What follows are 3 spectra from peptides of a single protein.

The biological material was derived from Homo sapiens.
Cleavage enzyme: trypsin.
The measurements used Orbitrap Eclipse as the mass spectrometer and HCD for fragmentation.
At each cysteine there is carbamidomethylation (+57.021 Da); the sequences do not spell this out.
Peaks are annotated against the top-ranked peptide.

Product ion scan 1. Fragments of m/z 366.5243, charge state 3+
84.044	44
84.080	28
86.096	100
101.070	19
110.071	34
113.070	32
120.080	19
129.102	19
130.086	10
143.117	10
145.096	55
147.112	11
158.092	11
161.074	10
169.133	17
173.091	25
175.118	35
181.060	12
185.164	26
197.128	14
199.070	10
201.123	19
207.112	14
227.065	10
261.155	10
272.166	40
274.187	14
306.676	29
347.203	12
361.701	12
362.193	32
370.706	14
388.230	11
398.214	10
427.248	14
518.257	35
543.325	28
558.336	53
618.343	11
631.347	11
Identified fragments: Imm-L/I at 86.10, Imm-E-H2O at 84.04, Imm-H at 110.07, y6-NH3++ at 362.19, y5++ at 306.68, Imm-K-NH3 at 84.08, Imm-Q at 101.07, y1-H2O at 129.10, y6++ at 370.71, y7++ at 427.25, y6-H2O++ at 361.70, y1 at 147.11, y1-NH3 at 130.09, y2 at 261.16, y3 at 398.21, b2-H2O at 227.07
ID: EDLQLTHNK
Probability: 99%

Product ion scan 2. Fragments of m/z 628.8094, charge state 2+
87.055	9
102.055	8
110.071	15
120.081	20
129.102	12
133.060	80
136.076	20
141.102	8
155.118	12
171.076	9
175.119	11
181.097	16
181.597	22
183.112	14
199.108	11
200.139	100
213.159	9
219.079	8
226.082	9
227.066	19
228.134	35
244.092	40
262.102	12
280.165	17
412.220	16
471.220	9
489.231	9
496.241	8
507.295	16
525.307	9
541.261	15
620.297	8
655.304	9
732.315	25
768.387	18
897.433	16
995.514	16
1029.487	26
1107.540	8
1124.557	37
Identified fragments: a2 at 200.14, y1 at 133.06, y2-H2O at 244.09, b10 at 1124.56, b2 at 228.13, y9 at 1029.49, y6 at 732.32, b7 at 768.39, int. PTVN at 412.22, b9 at 995.51, int. PT-H2O at 181.10, b5-H2O at 507.30, int. PTVNE at 541.26, y2 at 262.10, int. PT at 199.11, a1 at 87.06, y4 at 489.23, b5 at 525.31, y4-H2O at 471.22, int. PTVNEN at 655.30, parent-NH3++ at 620.30, b10-NH3 at 1107.54, Imm-E at 102.06
ID: NIPTVNENLEN
Probability: 99%

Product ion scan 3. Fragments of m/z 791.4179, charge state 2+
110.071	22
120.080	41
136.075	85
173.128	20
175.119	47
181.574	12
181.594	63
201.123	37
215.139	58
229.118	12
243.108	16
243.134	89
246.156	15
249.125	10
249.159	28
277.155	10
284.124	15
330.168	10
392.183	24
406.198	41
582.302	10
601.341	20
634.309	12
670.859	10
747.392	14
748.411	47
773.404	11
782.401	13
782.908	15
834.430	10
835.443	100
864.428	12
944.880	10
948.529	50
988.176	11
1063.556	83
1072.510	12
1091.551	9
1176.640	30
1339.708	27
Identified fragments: y7 at 835.44, b2 at 243.13, Imm-Y at 136.08, y9 at 1063.56, a2 at 215.14, y8 at 948.53, y6 at 748.41, y1 at 175.12, b3 at 406.20, Imm-F at 120.08, int. LS at 201.12, y10 at 1176.64, int. YL-CO at 249.16, y11 at 1339.71, int. YLD at 392.18, y5 at 601.34, int. LS-CO at 173.13, int. NQ at 243.11, y2 at 246.16, parent-NH3++ at 782.91, b6 at 747.39, int. LD at 229.12, b5 at 634.31, int. YL at 277.16, b7 at 834.43
ID: LEYLDLSFNQIAR
Probability: 99%

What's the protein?
Lumican (LUM, P51884).

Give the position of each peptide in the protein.
EDLQLTHNK (140-148), LEYLDLSFNQIAR (186-198), NIPTVNENLEN (268-278).

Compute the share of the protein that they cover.
Of 338 residues, they cover 33 (10%).